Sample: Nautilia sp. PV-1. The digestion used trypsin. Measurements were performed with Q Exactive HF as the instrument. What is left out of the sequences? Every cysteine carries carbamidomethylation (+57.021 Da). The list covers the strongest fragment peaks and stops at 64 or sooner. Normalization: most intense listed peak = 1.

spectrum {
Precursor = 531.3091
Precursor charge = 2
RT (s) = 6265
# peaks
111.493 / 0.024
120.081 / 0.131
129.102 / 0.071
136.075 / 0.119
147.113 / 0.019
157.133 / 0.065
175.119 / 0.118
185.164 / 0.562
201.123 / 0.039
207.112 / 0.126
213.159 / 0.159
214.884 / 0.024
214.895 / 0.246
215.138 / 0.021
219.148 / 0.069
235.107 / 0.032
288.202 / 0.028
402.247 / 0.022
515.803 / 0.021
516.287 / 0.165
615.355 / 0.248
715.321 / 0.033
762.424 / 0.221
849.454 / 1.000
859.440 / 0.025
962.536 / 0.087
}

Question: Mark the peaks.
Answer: 120.081 imm(F); 175.119 y1; 185.164 a2; 201.123 int LS; 207.112 int SF-CO; 213.159 b2; 235.107 int SF; 288.202 y2; 402.247 y3; 516.287 y4; 615.355 y5; 762.424 y6; 849.454 y7; 962.536 y8

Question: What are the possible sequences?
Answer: VLSFVNNIR (confident, 99%)

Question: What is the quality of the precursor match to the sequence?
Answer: Calculated m/z: 531.3087; error: +0.7 ppm.

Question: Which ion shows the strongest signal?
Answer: The annotation at m/z 849.454 is y7, which stands for the last 7 residues (SFVNNIR), charge 1+.

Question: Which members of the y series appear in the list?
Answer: y1, y2, y3, y4, y5, y6, y7 and y8.

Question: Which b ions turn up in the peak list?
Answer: b2.